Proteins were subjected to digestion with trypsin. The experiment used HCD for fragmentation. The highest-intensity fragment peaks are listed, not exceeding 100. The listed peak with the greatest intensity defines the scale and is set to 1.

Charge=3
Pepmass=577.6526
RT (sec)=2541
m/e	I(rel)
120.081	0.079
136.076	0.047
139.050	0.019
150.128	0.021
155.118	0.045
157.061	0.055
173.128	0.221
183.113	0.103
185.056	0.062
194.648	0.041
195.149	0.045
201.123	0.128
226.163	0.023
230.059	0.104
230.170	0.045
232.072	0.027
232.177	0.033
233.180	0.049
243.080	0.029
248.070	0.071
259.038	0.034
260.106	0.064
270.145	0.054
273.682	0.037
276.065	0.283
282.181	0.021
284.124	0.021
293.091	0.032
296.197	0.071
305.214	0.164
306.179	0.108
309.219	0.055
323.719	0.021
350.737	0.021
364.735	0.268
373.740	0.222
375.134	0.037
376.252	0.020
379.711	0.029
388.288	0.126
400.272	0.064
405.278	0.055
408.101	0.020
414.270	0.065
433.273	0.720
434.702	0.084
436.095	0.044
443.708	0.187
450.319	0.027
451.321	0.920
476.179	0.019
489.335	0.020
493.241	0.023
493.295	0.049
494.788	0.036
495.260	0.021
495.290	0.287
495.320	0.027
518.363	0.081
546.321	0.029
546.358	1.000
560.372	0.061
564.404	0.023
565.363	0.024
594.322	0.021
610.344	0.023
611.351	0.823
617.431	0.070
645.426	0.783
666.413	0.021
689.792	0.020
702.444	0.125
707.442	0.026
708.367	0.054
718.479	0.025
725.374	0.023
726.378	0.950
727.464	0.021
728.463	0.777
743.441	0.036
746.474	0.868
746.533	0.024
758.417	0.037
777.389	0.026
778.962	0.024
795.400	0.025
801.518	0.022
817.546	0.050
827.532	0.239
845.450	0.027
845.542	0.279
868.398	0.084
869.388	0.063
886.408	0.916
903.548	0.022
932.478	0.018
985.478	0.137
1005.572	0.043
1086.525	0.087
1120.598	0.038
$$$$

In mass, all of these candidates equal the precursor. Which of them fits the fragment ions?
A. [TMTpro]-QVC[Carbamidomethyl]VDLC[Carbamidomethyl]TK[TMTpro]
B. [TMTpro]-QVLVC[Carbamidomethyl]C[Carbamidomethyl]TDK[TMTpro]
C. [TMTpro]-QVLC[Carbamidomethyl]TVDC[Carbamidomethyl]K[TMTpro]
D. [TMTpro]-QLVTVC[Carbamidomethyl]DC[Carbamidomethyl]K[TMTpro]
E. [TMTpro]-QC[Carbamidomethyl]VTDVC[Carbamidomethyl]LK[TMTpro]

Chosen: D ([TMTpro]-QLVTVC[Carbamidomethyl]DC[Carbamidomethyl]K[TMTpro]).

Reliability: almost certain
Peak annotations: 451.321 [y1 +K[TMTpro]]; 226.163 [y1^2]; 611.351 [y2 +C[Carbamidomethyl]]; 306.179 [y2^2]; 726.378 [y3 +D]; 886.408 [y4 +C[Carbamidomethyl]]; 443.708 [y4^2]; 985.478 [y5 +V]; 493.241 [y5^2]; 1086.525 [y6 +T]; 433.273 [b1 +[TMTpro]-Q]; 546.358 [b2 +L]; 645.426 [b3 +V]; 746.474 [b4 +T]; 845.542 [b5 +V]; 1005.572 [b6 +C[Carbamidomethyl]]; 1120.598 [b7 +D]; 594.322 [y2-NH3]; 708.367 [y3-H2O]; 868.398 [y4-H2O]; 869.388 [y4-NH3]; 434.702 [y4-H2O^2]; 728.463 [b4-H2O]; 827.532 [b5-H2O]; 405.278 [a1]; 518.363 [a2]; 617.431 [a3]; 718.479 [a4]; 817.546 [a5]; 173.128 [int. VT-CO]; 183.113 [int. VT-H2O]; 201.123 [int. VT]; 248.070 [int. C[Carbamidomethyl]D-CO]; 260.106 [int. VC[Carbamidomethyl]]; 276.065 [int. C[Carbamidomethyl]D]; 375.134 [int. VC[Carbamidomethyl]D]; 436.095 [int. C[Carbamidomethyl]DC[Carbamidomethyl]]; 476.179 [int. TVC[Carbamidomethyl]D]; 305.214 [intact tag]